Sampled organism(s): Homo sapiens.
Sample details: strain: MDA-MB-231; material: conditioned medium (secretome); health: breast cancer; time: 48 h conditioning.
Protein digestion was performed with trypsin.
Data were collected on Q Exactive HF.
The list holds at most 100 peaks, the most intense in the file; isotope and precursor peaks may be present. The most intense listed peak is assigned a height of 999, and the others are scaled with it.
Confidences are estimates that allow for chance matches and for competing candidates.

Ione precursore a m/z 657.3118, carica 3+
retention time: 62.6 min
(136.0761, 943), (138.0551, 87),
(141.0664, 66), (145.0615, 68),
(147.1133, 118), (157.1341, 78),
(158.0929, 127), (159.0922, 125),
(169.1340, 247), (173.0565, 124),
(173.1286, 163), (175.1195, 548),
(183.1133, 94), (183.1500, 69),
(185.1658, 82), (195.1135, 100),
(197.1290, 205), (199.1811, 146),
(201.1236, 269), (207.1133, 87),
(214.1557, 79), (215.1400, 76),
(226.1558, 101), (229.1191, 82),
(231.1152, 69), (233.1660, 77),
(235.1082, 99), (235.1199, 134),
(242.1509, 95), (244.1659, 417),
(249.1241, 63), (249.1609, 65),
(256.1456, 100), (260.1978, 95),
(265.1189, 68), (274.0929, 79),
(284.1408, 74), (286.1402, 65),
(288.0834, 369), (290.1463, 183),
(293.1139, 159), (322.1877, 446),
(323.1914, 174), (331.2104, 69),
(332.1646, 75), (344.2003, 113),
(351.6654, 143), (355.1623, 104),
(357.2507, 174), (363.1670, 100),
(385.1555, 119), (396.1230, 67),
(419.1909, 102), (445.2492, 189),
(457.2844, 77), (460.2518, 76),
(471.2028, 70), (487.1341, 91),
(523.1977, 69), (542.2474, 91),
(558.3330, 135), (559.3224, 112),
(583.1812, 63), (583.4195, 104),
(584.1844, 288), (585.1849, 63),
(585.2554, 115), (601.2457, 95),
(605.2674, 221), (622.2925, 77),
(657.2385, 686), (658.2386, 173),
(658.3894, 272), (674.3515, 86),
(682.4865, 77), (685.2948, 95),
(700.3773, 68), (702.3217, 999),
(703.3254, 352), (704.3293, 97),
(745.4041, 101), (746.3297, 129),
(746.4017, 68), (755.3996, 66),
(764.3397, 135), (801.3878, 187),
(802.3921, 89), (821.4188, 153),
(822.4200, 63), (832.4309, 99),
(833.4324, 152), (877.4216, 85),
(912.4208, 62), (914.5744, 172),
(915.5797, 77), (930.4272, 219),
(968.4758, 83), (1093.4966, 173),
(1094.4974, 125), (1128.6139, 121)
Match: QLC[Carbamidomethyl]SFQIYEVPWEDR
Certainty: 0.99
Alternative assignments: nothing close
Modified residues: carbamidomethylation on C3
Chemical formula: C89H128N22O27S
Calculated mass: 1968.9040 Da
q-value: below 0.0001
Protein match: Cystatin-SA (CST2, P09228)
Location: 116-130
Observed mass: 1968.914 Da
Identified fragments: {"136.08": "Y immonium", "158.09": "y1-NH3", "159.09": "W immonium", "175.12": "y1", "214.16": "a2", "242.15": "b2", "290.15": "y2", "351.67": "y5 2+", "363.17": "int. SFQ", "385.16": "b3-NH3", "419.19": "y3", "471.20": "b4-H2O", "523.20": "int. C[Carbamidomethyl]SFQ", "605.27": "y4", "685.29": "y5-NH3", "702.32": "y5", "703.33": "y5 iso1", "704.33": "y5 iso2", "746.33": "b6-H2O", "764.34": "b6", "801.39": "y6", "802.39": "y6 iso1", "877.42": "b7", "912.42": "y7-H2O", "930.43": "y7", "1093.50": "y8", "1094.50": "y8 iso1"}